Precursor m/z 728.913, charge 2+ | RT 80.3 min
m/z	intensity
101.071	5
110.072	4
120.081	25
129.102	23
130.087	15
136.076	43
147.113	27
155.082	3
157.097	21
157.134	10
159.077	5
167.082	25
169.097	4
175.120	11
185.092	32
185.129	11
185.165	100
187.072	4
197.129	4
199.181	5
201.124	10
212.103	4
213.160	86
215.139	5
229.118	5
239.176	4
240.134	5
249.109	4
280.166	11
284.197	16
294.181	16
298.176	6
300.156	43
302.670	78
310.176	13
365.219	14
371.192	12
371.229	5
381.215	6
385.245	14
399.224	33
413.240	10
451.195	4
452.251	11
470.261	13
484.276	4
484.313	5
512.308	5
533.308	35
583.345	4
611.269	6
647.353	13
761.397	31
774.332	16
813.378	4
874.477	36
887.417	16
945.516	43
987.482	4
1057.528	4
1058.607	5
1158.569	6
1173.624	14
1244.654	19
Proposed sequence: VLADLALNNPAAFK
Est. probability: 0.99
Cleavages seen: 11 of 13
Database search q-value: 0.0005
Neutral mass: 1455.811 Da
Labelled peaks:
120.081,Imm-F
129.102,y1-H2O
130.087,y1-NH3
147.113,y1
157.134,internal LA-CO
159.077,internal AD-CO
169.097,internal PA
185.129,internal LA
185.165,a2
187.072,internal AD
201.124,internal DL-CO
212.103,internal NP
213.160,b2
229.118,internal DL
240.134,internal PAA
284.197,b3
294.181,y2
300.156,internal LAD
365.219,y3
371.192,internal ADLA
371.229,a4
381.215,b4-H2O
399.224,b4
413.240,internal LADL
484.313,a5
512.308,b5
533.308,y5
583.345,b6
647.353,y6
761.397,y7
874.477,y8
945.516,y9
1058.607,y10
1173.624,y11
1244.654,y12

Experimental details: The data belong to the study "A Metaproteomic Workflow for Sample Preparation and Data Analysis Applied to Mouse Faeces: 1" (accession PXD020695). Recorded for this sample: organism: mouse gut metagenome; material: faeces. Proteins were proteolysed with trypsin. The measurements used Q Exactive HF as the mass spectrometer and HCD for fragmentation.